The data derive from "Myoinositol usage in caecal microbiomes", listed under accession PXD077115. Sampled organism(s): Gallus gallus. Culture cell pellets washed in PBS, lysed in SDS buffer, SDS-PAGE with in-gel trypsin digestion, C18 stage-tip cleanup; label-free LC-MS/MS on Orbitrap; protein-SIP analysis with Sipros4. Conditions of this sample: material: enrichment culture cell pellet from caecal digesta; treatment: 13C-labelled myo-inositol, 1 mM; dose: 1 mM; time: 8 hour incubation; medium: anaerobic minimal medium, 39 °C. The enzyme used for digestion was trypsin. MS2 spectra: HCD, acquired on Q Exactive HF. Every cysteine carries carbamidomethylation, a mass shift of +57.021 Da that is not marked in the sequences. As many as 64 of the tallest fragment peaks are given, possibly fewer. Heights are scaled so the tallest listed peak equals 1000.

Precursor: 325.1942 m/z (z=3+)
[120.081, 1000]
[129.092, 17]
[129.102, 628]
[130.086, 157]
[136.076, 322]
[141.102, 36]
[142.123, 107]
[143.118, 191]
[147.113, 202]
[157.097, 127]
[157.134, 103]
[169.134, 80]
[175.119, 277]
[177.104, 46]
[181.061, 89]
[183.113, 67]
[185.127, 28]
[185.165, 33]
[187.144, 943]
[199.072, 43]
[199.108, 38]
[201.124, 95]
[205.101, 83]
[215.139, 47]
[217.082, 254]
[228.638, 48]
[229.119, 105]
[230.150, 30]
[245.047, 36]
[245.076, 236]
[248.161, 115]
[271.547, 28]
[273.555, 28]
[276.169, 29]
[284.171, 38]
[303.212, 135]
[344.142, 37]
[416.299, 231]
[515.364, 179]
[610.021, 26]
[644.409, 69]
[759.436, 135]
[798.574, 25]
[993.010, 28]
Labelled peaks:
175.119	y1 +R
303.212	y2 +K
416.299	y3 +I
515.364	y4 +V
644.409	y5 +E
759.436	y6 +D
215.139	b2 +TI
187.144	a2
Putative peptide: TIDEVIKR 99%
Calculated monoisotopic mass: 972.5604 Da; Share of listed intensity explained: 31%; Bonds covered: 6 of 7; From protein: Aldehyde dehydrogenase 1A1 (ALDH1A1, P27463); Location: 421-428; Precursor neutral mass: 972.561 Da; Order taken from the database: T1-I2